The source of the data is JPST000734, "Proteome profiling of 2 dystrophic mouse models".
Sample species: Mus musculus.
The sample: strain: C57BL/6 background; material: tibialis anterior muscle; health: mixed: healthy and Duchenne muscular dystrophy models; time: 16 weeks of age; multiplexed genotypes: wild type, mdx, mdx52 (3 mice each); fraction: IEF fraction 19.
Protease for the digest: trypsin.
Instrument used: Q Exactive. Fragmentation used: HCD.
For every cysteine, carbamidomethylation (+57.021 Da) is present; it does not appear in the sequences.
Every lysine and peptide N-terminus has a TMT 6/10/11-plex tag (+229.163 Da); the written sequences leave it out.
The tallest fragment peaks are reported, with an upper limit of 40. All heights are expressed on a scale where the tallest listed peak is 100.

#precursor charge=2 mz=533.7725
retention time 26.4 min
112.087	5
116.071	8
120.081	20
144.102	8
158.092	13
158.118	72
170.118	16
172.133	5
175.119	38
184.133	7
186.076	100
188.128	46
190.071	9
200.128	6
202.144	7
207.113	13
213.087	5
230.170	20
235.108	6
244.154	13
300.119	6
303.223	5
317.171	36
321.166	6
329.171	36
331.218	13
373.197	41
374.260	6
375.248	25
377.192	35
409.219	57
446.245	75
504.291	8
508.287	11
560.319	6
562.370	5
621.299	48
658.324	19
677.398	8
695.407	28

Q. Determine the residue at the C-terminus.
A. Arginine, written R.

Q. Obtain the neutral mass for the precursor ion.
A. The calculation (m/z − 1.00728) × 2 returns 1065.530 Da.

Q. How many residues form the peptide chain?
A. 7 residues in total.

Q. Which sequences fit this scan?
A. TDPDSFR
Confidence: 0.90

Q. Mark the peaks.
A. 446.245 b2, 409.219 y3, 621.299 y5, 175.119 y1, 230.170 tag ion, 120.081 imm. F, 658.324 b4, 158.092 y1-NH3, 331.218 b1, 300.119 internal PDS, 112.087 imm. R-NH3, 303.223 a1

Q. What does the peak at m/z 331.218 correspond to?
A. At m/z 331.218: b1, corresponding to the first residue (T), charge 1+.

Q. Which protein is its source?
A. Leiomodin-3 (Lmod3, E9QA62), residues 491 to 497.

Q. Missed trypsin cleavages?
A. Missed sites: 0.

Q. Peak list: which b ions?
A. b1, b2 and b4.